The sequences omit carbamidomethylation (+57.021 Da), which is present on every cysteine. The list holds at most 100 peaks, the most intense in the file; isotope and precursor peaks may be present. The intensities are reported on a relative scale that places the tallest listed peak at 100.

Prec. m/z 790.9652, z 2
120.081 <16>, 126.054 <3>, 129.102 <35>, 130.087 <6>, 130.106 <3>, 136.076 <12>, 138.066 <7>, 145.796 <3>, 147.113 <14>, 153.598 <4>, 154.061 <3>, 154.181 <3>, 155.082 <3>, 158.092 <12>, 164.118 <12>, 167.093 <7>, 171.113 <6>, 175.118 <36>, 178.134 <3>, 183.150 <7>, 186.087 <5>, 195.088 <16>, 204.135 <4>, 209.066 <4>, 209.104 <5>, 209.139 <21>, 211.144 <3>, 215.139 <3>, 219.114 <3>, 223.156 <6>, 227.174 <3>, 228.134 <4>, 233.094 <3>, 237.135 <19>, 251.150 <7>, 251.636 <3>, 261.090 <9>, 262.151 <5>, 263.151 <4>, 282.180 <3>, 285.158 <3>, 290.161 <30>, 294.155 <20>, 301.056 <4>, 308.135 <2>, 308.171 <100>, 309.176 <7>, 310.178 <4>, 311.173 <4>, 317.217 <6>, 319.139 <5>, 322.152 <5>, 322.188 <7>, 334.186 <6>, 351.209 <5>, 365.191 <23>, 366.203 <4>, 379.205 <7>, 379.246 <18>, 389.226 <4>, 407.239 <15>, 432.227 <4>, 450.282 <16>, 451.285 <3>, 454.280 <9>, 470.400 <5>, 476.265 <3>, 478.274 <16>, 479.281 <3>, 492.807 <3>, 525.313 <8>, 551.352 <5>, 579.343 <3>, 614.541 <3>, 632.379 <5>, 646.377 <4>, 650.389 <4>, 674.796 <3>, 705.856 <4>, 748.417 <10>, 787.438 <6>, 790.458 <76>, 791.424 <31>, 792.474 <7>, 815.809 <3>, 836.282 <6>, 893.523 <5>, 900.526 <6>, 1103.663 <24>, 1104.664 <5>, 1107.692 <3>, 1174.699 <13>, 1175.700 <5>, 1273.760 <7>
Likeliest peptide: IGHVAPLTGPIAHLGK
Estimated probability: 99%
Other candidates: nothing close
Modified residues: none
Molecular formula: C73H121N21O18
Theoretical neutral mass: 1579.9198 Da
Precursor error: -2.5 ppm
Matched intensity: 46%
Cleavages seen: 10 of 15
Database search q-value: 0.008
Precursor neutral mass: 1579.916 Da
What each peak is:
- 129.102: y1-H2O
- 130.087: y1-NH3
- 130.106: y1-H2O isotope
- 147.113: y1
- 171.113: b2
- 204.135: y2
- 282.180: int. APL
- 290.161: b3-H2O
- 294.155: int. GHV
- 308.171: b3
- 309.176: b3 isotope
- 317.217: y3
- 322.188: int. IAH
- 365.191: int. GHVA
- 379.246: a4
- 389.226: b4-H2O
- 407.239: b4
- 450.282: a5
- 451.285: a5 isotope
- 454.280: y4
- 478.274: b5
- 479.281: b5 isotope
- 525.313: y5
- 579.343: y12-NH3(2+)
- 893.523: y9
- 1103.663: y11
- 1104.664: y11 isotope
- 1174.699: y12
- 1175.700: y12 isotope
- 1273.760: y13

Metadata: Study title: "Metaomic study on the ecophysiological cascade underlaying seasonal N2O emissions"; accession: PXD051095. Conditions of this sample: organism: wastewater treatment plant microbial community; extract: total protein, tryptic peptides. The protease used was trypsin. The measurements used Q Exactive Plus as the mass spectrometer and HCD for fragmentation.